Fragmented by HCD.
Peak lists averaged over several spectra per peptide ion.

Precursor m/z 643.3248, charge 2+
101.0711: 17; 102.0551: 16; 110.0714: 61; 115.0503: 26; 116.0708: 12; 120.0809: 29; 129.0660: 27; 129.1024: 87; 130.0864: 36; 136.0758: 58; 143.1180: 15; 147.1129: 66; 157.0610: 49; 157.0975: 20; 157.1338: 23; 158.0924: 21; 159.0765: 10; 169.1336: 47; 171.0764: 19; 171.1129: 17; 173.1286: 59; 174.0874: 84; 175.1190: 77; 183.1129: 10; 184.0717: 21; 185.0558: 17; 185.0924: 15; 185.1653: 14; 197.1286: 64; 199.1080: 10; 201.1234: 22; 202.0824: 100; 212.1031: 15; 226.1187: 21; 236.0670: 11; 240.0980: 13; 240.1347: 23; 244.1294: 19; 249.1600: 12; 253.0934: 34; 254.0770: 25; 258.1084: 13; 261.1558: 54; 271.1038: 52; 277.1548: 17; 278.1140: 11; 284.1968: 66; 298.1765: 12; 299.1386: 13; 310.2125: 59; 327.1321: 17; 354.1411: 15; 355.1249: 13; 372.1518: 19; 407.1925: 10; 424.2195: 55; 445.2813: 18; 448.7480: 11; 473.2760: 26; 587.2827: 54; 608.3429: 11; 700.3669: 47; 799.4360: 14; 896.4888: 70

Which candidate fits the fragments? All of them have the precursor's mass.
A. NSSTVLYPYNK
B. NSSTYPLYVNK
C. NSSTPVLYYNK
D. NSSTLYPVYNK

NSSTPVLYYNK, listed as C. Compare the matched b and y ions: 6 for A, 5 for B, 9 for C and 6 for D.

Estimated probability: 99%
Identified fragments:
129.10 → y1-18
130.09 → y1-17
136.08 → Imm-Y
147.11 → y1
174.09 → a2
184.07 → b2-18
185.06 → b2-17
202.08 → b2
244.13 → y2-17
261.16 → y2
271.10 → b3-18
298.18 → int TPV
310.21 → int PVL
372.15 → b4-18
407.19 → y3-17
424.22 → y3
448.75 → y7(2+)
473.28 → int PVLY
587.28 → y4
700.37 → y5
799.44 → y6
896.49 → y7